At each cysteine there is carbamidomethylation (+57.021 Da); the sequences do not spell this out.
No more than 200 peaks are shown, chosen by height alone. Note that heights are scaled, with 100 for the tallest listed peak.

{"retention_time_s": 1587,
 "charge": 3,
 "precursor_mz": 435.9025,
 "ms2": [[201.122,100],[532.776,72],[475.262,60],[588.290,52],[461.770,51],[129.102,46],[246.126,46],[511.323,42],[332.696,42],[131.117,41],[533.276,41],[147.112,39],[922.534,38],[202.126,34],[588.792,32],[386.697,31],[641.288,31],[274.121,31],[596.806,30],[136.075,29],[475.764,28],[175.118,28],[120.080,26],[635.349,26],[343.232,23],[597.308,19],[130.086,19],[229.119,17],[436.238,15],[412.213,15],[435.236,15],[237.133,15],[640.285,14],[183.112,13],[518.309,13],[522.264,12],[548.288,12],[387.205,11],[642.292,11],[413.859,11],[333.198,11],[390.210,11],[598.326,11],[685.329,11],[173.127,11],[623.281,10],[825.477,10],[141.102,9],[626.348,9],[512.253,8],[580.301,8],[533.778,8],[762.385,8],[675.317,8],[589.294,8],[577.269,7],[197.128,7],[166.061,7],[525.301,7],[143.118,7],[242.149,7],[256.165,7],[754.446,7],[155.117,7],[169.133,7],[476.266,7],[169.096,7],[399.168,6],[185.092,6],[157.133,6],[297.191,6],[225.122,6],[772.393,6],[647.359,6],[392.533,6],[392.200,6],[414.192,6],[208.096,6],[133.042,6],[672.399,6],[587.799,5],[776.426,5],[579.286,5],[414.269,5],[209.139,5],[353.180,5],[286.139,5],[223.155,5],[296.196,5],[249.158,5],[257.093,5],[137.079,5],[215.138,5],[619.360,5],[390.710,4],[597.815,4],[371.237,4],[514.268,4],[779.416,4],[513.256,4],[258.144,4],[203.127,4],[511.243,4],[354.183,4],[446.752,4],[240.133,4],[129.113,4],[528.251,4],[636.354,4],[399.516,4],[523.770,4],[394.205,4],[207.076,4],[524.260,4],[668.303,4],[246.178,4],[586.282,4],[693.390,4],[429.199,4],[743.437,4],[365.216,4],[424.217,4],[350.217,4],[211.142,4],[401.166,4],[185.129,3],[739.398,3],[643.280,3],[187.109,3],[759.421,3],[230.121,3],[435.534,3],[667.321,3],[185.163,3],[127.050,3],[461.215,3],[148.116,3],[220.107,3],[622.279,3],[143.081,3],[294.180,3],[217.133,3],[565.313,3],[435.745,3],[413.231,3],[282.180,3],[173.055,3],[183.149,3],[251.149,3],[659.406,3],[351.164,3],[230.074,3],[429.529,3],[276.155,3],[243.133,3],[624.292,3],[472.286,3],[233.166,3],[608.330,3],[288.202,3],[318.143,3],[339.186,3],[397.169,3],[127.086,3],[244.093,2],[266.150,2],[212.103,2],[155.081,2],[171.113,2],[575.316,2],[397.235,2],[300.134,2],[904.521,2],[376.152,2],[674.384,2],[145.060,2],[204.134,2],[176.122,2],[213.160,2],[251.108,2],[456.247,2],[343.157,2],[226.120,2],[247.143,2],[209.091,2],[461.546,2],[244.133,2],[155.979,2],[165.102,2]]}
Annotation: 175.118 (y1 +R), 565.313 (y4 +AYR), 332.696 (y5^2+ +V), 779.416 (y6 +D), 390.210 (y6^2+), 446.752 (y7^2+ +L), 475.262 (y8^2+ +G), 532.776 (y9^2+ +D), 596.806 (y10^2+ +Q), 242.149 (b2 +LQ), 548.288 (y4-NH3), 647.359 (y5-NH3), 762.385 (y6-NH3), 523.770 (y9-H2O^2+), 524.260 (y9-NH3^2+), 587.799 (y10-H2O^2+), 588.290 (y10-NH3^2+), 225.122 (b2-NH3), 397.169 (b4-NH3), 286.139 (internal-DGL), 401.166 (internal-DGLD), 129.113 (immonium R), 136.075 (immonium Y), 137.079 (immonium Y M+1), 176.122 (y1 M+1), 333.198 (y5^2+ M+1), 390.710 (y6^2+ M+1), 475.764 (y8^2+ M+1), 476.266 (y8^2+ M+2), 533.276 (y9^2+ M+1), 533.778 (y9^2+ M+2), 588.792 (y10-NH3^2+ M+1), 589.294 (y10-NH3^2+ M+2), 597.308 (y10^2+ M+1), 597.815 (y10^2+ M+2)
Top hit: LQDGLDVAYRR (almost certain, 99%)
Mods: none
Formula: C56H92N18O18
Share of listed intensity explained: 30%
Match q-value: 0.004
From protein: Cullin-1 (cul-1, Q17389)
Protein positions: 20-30

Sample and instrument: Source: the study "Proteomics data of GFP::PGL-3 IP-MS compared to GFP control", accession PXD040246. This one is from Caenorhabditis elegans. Sample details: material: embryos; treatment: heat stress (26 °C); extract: GFP-Trap immunoprecipitation. Proteolysis was carried out with trypsin. Mass spectrometer: Orbitrap Exploris 480. Fragmentation method: HCD.